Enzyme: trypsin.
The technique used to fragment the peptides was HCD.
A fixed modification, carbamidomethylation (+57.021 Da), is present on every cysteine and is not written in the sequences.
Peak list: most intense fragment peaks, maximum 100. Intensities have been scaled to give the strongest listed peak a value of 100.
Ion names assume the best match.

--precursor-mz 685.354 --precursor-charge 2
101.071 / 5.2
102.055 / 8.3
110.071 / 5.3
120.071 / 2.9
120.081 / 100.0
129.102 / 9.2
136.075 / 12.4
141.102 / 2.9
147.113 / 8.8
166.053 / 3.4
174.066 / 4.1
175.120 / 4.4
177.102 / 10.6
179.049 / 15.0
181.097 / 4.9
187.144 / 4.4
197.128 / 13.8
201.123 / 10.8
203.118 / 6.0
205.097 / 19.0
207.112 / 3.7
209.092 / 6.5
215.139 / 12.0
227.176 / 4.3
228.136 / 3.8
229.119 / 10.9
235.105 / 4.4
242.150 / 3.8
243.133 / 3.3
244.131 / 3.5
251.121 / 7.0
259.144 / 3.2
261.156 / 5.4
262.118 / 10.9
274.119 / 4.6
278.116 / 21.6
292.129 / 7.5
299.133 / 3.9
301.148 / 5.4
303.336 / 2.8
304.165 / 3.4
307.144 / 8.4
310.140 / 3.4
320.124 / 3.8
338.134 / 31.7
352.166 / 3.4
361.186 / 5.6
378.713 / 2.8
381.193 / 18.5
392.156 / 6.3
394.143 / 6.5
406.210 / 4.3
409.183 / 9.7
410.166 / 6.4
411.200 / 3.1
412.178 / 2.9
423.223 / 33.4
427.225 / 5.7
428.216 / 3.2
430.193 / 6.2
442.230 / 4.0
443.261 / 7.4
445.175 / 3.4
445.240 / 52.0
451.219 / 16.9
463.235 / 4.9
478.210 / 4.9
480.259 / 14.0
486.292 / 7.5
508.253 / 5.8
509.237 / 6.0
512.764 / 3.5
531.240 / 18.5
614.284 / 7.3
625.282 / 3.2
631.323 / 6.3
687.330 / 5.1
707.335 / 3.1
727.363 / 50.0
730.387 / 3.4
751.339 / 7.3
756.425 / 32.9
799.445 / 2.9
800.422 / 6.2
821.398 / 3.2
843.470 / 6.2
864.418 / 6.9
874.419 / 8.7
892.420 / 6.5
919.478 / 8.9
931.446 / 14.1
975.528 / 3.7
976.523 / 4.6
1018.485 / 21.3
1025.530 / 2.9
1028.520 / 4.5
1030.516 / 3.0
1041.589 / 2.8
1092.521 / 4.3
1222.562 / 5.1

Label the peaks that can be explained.
147.113 = y1, 261.156 = y2, 445.240 = y4, 756.425 = y7, 378.713 = y7^2, 209.092 = b2, 338.134 = b3, 451.219 = b4, 614.284 = b5, 129.102 = y1-18, 244.131 = y2-17, 428.216 = y4-17, 320.124 = b3-18, 1092.521 = b10-17, 181.097 = a2, 310.140 = a3, 423.223 = a4, 299.133 = int(PSN), 101.071 = imm Q, 102.055 = imm E, 136.075 = imm Y

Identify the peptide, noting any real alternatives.
[-17.0265]-QPEIYPTIPSNK
Match confidence: 99%
Runners-up: none found

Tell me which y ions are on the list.
y1, y2, y4 and y7.

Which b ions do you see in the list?
b2, b3, b4 and b5.